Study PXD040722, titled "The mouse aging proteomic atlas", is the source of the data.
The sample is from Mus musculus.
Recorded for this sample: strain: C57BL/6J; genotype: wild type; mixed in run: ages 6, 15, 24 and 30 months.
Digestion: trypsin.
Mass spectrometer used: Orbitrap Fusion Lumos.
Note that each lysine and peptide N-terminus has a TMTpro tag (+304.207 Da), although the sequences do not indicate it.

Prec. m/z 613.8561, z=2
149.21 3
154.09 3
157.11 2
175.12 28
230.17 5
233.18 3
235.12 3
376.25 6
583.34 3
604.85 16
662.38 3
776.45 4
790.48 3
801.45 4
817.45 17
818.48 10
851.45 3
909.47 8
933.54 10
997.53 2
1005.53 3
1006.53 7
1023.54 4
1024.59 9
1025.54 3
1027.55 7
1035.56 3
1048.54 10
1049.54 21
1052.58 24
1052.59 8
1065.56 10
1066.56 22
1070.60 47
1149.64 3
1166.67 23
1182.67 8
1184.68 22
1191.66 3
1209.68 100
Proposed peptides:
1. ATGQRPHR (95%)
Modifications: only the fixed ones; Molecular formula: C45[13C]7H88N18[15N]2O14; Share of listed intensity explained: 18%; Bonds covered: 4 of 7; Precursor neutral mass: 1225.698 Da; Stretches of unproven order: T2-Q4, P6-H7
Interpreted peaks: 157.11 is y1-H2O+, 175.12 is y1+, 376.25 is b1+, 604.85 is parent-H2O++, 662.38 is b4+, 790.48 is a5+, 801.45 is b5-NH3+, 818.48 is b5+, 851.45 is y7+, 1035.56 is b7-NH3+, 1052.59 is b7+